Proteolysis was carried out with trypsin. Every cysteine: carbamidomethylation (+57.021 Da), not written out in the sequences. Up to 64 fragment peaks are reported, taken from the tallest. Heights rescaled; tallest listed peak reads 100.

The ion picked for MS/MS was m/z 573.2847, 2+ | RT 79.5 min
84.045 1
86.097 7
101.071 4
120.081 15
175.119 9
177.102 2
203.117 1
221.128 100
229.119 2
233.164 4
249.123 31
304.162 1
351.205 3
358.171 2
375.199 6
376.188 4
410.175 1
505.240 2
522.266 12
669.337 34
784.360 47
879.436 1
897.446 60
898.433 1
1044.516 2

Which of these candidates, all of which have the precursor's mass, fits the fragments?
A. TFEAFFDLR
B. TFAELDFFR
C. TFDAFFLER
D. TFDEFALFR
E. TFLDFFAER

Choice E, TFLDFFAER. For the b and y ions, the match counts are 4 for A, 4 for B, 5 for C, 4 for D and 9 for E.

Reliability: confident, 99%
Fragment annotation:
a2 221.128
y7 897.446
y6 784.360
y5 669.337
b2 249.123
imm F 120.081
y4 522.266
y1 175.119
imm L/I 86.097
y3 375.199
internal FLD 376.188
y8 1044.516
y3-17 358.171
y4-17 505.240
internal LD 229.119
y7-18 879.436
y2 304.162
imm E-18 84.045